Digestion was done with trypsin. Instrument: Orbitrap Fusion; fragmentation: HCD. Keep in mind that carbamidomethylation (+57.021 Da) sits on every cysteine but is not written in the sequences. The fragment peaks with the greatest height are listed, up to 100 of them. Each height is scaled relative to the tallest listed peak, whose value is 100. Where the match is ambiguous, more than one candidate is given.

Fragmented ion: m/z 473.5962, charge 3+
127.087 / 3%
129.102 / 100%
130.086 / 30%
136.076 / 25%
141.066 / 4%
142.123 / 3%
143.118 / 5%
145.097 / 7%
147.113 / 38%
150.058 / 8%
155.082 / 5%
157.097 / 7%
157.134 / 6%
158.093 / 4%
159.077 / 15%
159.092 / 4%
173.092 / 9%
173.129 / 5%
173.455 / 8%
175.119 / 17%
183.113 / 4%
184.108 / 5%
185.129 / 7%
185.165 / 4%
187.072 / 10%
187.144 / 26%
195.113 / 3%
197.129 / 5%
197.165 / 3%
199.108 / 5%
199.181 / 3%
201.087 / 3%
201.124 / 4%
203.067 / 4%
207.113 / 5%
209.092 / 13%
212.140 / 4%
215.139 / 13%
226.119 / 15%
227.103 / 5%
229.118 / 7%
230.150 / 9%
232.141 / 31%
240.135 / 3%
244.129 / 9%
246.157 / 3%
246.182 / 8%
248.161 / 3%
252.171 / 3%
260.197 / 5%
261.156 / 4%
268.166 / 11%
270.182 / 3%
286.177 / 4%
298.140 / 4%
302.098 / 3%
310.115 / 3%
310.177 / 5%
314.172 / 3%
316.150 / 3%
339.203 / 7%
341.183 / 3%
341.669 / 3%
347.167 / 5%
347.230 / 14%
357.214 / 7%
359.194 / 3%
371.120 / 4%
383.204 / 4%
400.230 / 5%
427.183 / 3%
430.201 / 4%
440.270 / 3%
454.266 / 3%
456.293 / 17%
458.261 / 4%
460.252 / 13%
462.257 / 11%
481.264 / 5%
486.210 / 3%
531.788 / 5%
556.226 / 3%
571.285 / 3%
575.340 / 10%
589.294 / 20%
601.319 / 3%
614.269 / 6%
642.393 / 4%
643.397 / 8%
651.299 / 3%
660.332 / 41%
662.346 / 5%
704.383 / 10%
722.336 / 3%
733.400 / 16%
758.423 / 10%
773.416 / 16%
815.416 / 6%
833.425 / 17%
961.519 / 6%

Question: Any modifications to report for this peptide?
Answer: No reportable modification.

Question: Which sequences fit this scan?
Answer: DKLTKEELDSIK [almost certain]

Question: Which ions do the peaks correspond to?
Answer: 129.102 [y1-H2O], 147.113 [y1], 130.086 [y1-NH3], 833.425 [y7], 226.119 [b2-H2O], 347.230 [y3], 462.257 [y4], 704.383 [y6], 575.340 [y5], 244.129 [b2], 357.214 [b3], 339.203 [b3-H2O], 961.519 [y8], 815.416 [y7-H2O], 260.197 [y2], 481.264 [y8++], 227.103 [b2-NH3], 531.788 [y9++], 298.140 [internal-LDS-H2O], 458.261 [b4], 316.150 [internal-LDS], 359.194 [internal-TKE], 571.285 [b10-H2O++], 341.183 [internal-TKE-H2O]
Probably mixed in: ATLAEIDGR/2 at m/z 473.25, with 173.092 [b2], 175.119 [y1], 232.141 [y2], 286.177 [b3], 347.167 [y3], 460.252 [y4], 589.294 [y5], 660.332 [y6], 773.416 [y7]